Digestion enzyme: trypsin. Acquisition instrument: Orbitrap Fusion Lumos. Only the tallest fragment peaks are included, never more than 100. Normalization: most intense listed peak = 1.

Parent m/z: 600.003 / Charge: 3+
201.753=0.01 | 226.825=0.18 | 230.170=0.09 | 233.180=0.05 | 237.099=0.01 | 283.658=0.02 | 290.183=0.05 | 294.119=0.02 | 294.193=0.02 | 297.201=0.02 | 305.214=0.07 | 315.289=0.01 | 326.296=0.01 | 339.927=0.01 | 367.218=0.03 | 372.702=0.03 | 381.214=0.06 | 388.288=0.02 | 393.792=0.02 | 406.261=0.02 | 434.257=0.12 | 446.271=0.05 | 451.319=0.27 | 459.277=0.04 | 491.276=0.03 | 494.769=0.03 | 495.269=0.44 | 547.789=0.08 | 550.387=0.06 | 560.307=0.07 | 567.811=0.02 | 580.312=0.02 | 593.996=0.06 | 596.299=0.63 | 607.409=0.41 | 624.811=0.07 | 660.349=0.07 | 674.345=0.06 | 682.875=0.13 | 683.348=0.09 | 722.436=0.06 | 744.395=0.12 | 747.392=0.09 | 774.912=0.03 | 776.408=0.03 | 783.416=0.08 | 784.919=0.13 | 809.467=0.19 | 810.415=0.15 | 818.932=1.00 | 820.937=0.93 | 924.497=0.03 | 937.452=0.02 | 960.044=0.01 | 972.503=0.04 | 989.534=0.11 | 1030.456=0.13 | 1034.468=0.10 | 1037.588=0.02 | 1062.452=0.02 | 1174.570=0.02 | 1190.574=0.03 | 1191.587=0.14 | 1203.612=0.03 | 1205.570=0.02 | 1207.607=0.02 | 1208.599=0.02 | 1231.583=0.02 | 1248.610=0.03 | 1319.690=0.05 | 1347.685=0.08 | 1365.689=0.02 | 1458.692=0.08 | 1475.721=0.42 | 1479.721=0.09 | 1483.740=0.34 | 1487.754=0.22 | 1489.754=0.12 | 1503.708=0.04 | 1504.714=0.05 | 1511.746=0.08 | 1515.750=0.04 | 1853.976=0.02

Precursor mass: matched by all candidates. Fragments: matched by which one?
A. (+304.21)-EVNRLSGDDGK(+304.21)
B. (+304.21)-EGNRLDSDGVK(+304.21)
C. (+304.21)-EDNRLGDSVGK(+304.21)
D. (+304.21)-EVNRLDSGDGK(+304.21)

Choice B ((+304.21)-EGNRLDSDGVK(+304.21)).

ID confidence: 99%
Peak labels:
intact tag 305.214
b4-NH3^2+ 372.702
b4^2+ 381.214
a1 406.261
b1 434.257
y1 451.319
b2 491.276
b6^2+ 495.269
y2 550.387
precursor-H2O^3+ 593.996
b8^2+ 596.299
y3 607.409
b9^2+ 624.811
b10^2+ 674.345
y10^2+ 682.875
y4 722.436
b4-NH3 744.395
y5 809.467
y6 924.497
b6-NH3 972.503
b6 989.534
y7 1037.588
b8-NH3 1174.570
b8 1191.587
b9-NH3 1231.583
b9 1248.610
a10 1319.690
b10 1347.685